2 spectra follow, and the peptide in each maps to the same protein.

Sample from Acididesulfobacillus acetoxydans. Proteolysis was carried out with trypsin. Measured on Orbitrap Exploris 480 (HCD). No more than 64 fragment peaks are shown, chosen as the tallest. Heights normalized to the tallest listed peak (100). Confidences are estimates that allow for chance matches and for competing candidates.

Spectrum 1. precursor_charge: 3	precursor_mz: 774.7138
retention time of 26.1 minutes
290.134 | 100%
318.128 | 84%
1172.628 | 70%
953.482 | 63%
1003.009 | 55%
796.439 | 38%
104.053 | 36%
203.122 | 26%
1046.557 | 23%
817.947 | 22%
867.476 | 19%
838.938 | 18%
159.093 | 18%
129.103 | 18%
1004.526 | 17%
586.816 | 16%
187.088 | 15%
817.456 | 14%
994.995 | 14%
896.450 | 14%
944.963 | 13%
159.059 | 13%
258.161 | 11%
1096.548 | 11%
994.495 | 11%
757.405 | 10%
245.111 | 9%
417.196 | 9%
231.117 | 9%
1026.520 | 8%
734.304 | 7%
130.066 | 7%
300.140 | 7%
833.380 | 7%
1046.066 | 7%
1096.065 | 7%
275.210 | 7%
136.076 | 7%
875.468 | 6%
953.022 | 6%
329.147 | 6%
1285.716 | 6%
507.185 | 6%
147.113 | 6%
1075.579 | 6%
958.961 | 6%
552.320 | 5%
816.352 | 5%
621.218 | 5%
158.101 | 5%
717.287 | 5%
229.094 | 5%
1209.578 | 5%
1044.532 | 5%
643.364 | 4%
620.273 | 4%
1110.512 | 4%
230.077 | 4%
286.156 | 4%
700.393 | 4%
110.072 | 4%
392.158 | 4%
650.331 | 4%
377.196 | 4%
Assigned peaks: 147.113: y1+; 275.210: y2+; 552.320: y5+; 796.439: y7+; 867.476: y8+; 1004.526: y9+; 1075.579: y10+; 1172.628: y11+; 586.816: y11++; 1285.716: y12+; 643.364: y12++; 700.393: y13++; 757.405: y14++; 838.938: y15++; 896.450: y16++; 953.482: y17++; 1003.009: y18++; 1096.065: y19++; 318.128: b2+; 417.196: b3+; 129.103: y1-H2O+; 944.963: y17-NH3++; 994.495: y18-NH3++; 290.134: a2+; 229.094: internal-NN; 230.077: internal-ND; 258.161: internal-WV-CO; 286.156: internal-WV; 329.147: internal-VND; 377.196: internal-PAHA; 392.158: internal-YNN; 507.185: internal-NDYN; 650.331: internal-PFGGYK; 104.053: imm M; 110.072: imm H; 136.076: imm Y; 159.093: imm W; 994.995: y18-NH3++ iso1
Putative peptide: MWVNDYNNLPAHAPFGGYKK
Estimated probability: 99%

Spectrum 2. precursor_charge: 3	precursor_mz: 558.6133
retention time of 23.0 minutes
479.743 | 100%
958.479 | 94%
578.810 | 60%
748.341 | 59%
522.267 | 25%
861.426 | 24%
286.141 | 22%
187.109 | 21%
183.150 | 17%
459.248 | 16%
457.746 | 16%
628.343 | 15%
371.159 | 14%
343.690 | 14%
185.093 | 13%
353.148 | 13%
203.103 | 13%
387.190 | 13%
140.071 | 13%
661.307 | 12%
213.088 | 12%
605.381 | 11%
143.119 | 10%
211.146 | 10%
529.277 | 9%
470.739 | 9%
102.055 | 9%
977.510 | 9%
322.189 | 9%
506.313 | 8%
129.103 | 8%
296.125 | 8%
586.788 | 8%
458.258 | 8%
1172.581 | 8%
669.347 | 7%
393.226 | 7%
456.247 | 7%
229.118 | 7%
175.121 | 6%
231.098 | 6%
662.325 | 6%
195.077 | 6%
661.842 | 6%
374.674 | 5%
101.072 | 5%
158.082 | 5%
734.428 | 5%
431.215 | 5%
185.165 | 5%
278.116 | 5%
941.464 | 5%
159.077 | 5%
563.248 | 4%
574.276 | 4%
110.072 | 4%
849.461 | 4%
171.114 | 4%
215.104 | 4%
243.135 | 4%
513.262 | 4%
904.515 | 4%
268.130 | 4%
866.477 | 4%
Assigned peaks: 175.121: y1+; 322.189: y2+; 459.248: y3+; 574.276: y4+; 661.307: y5+; 748.341: y6+; 374.674: y6++; 861.426: y7+; 431.215: y7++; 958.479: y8+; 479.743: y8++; 529.277: y9++; 1172.581: y10+; 586.788: y10++; 231.098: b2+; 470.739: y8-H2O++; 213.088: b2-H2O+; 371.159: b4-H2O+; 102.055: a1+; 203.103: a2+; 143.119: internal-GI-CO; 159.077: internal-TG; 171.114: internal-GI; 183.150: internal-PL-CO; 187.109: internal-DV-CO; 211.146: internal-PL; 215.104: internal-DV; 229.118: internal-ID; 286.141: internal-GID; 387.190: internal-TGID; 110.072: imm H
Putative peptide: ETTGIDVPLSSDHFR
Estimated probability: 99%
Another precursor seems to contribute: AIHALVEDQVLEVEPGRNSR/4 at m/z 558.80, with 393.226: b4+; 506.313: b5+; 605.381: b6+; 734.428: b7+; 977.510: b9+

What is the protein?
Aldehyde dehydrogenase B (DEACI_0771, A0A8S0WW96).

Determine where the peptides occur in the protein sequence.
ETTGIDVPLSSDHFR (102-116), MWVNDYNNLPAHAPFGGYKK (439-458).

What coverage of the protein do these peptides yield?
Coverage by residue: 35 of 491 (7%).